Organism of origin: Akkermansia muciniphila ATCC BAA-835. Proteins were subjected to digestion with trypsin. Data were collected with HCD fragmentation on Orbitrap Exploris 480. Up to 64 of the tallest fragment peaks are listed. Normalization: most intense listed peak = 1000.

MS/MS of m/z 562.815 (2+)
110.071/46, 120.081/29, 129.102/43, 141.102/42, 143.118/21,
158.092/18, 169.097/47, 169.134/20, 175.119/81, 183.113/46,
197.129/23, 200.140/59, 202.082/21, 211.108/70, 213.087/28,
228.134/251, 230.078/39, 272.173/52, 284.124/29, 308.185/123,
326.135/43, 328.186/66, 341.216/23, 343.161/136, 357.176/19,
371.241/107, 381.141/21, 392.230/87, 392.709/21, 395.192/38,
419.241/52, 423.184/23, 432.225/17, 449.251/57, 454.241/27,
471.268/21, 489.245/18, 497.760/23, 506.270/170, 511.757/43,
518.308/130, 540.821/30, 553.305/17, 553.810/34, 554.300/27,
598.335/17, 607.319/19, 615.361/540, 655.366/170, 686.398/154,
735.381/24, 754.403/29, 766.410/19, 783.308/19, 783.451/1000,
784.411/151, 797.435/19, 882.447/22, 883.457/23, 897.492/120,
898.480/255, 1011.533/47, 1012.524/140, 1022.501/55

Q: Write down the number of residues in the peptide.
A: Residue count: 9.

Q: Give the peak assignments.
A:
  228.134 b2
  506.270 y8^2+
  655.366 y5
  784.411 y6
  518.308 y4
  897.492 y7
  371.241 y3
  175.119 y1
  211.108 b2-NH3
  328.186 y5^2+
  200.140 a2
  449.251 y7^2+
  1011.533 y8
  110.071 H immonium
  553.810 precursor-H2O^2+
  120.081 F immonium
  554.300 precursor-NH3^2+
  497.760 y8-NH3^2+
  341.216 b3
  392.709 y6^2+
  357.176 int. NLE
  607.319 b5
  158.092 y1-NH3

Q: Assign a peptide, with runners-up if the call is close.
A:
1. INLEHFPVR (almost certain, 99%)
Likely co-fragmented peptide: INDPAPVFPR, charge 2, m/z 563.31; its peaks: y2 272.173, b3 343.161, y3 419.241, y5 615.361, y6 686.398, y7 783.451, y8 898.480, y9 1012.524